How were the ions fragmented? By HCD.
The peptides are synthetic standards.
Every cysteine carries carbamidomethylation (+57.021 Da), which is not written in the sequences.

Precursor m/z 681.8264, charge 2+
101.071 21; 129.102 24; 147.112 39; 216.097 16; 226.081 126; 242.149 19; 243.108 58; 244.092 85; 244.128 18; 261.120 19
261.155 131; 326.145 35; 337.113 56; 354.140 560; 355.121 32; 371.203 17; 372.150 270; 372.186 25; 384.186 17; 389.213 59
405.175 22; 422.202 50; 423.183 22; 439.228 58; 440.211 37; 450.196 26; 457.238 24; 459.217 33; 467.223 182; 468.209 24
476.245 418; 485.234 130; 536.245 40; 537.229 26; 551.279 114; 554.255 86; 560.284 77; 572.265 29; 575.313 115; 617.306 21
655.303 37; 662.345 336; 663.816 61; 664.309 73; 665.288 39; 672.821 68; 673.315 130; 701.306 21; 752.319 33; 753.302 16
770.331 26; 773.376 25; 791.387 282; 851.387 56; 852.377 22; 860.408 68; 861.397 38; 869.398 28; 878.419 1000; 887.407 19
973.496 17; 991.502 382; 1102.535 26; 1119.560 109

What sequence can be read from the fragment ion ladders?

Precursor m/z 681.8264 at 2+ works out to 1361.638 Da neutral mass.

y ladder, read from the C-terminal end, beginning with water plus a proton (19.018):
y1 147.112: +128.094 = K
y2 261.155: +114.043 = N
y3 389.213: +128.058 = Q
y4 476.245: +87.032 = S
y5 575.313: +99.068 = V
y6 662.345: +87.032 = S
y7 791.387: +129.042 = E
y8 878.419: +87.032 = S
y9 991.502: +113.083 = L/I
y10 1119.560: +128.058 = Q
From the final y ion to the whole peptide (MH+): 243.09 = a gap that could be D + Q, or E + N, or G + W

Take a proton (1.007) as the start and read the b series from the N-terminus:
b2 244.092: +243.085 = a gap that could be D + Q, or E + N, or G + W
b3 372.150: +128.058 = Q
b4 485.234: +113.084 = L/I
b5 572.265: +87.031 = S
b6 701.306: +129.041 = E
b8 887.407: +186.101 = a gap that could be S + V

Combined: {243.085}QLSESVSQNK. These steps give only the mass of each gap. Any L could be I.

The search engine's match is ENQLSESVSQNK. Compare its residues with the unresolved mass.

243.085 Da is EN, whose residues add up to 243.086.
Total: 1361.642 Da calculated, 1361.638 Da from the precursor.

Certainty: 99%
Interpreted peaks: 147.112 [y1], 261.155 [y2], 389.213 [y3], 476.245 [y4], 575.313 [y5], 662.345 [y6], 791.387 [y7], 878.419 [y8], 991.502 [y9], 1119.560 [y10], 560.284 [y10 2+], 617.306 [y11 2+], 244.092 [b2], 372.150 [b3], 485.234 [b4], 572.265 [b5], 701.306 [b6], 887.407 [b8], 129.102 [y1-H2O], 244.128 [y2-NH3], 371.203 [y3-H2O], 372.186 [y3-NH3], 459.217 [y4-NH3], 773.376 [y7-H2O], 860.408 [y8-H2O], 861.397 [y8-NH3], 973.496 [y9-H2O], 1102.535 [y10-NH3], 551.279 [y10-H2O 2+], 226.081 [b2-H2O], 354.140 [b3-H2O], 355.121 [b3-NH3], 467.223 [b4-H2O], 468.209 [b4-NH3], 554.255 [b5-H2O], 770.331 [b7-H2O], 869.398 [b8-H2O], 216.097 [a2], 457.238 [a4], 672.821 [precursor-H2O 2+], 673.315 [precursor-NH3 2+], 242.149 [internal QL], 243.108 [internal NQ], 101.071 [immonium Q]